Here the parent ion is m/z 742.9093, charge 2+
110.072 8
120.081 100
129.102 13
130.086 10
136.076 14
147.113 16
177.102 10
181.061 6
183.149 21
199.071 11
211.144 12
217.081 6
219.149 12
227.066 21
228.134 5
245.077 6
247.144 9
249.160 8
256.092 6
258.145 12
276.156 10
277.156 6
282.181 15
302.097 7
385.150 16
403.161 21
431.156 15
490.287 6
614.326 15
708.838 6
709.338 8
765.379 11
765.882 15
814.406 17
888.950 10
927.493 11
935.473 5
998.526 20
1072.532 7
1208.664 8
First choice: YLPIALAEPDNLR
Assignment confidence: very likely, 90%
Modifications: none
Formula: C68H109N17O20
Precursor mass error: +0.4 ppm
Share of listed intensity explained: 18%
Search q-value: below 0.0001
Measured neutral mass: 1483.804 Da
Residues whose order the peaks leave open: Y1-L2, P3-I4, A7-E8, P9-R13
Peak annotations:
110.072 8 none
120.081 100 none
129.102 13 none
130.086 10 none
136.076 14 imm(Y)
147.113 16 none
177.102 10 none
181.061 6 none
183.149 21 none
199.071 11 none
211.144 12 none
217.081 6 none
219.149 12 none
227.066 21 none
228.134 5 none
245.077 6 none
247.144 9 none
249.160 8 a2
256.092 6 none
258.145 12 none
276.156 10 none
277.156 6 b2
282.181 15 none
302.097 7 none
385.150 16 none
403.161 21 none
431.156 15 none
490.287 6 none
614.326 15 y5
708.838 6 none
709.338 8 none
765.379 11 none
765.882 15 none
814.406 17 y7
888.950 10 none
927.493 11 y8
935.473 5 none
998.526 20 y9
1072.532 7 none
1208.664 8 y11

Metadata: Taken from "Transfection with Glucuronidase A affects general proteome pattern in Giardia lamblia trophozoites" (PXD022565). Species sampled: Giardia duodenalis assemblage B. Sample details: strain: WBC6; material: trophozoites; genotype: wild type (untransfected); medium: modified TYI-S-33. The proteins had been digested by trypsin. Setup: Q Exactive HF, HCD.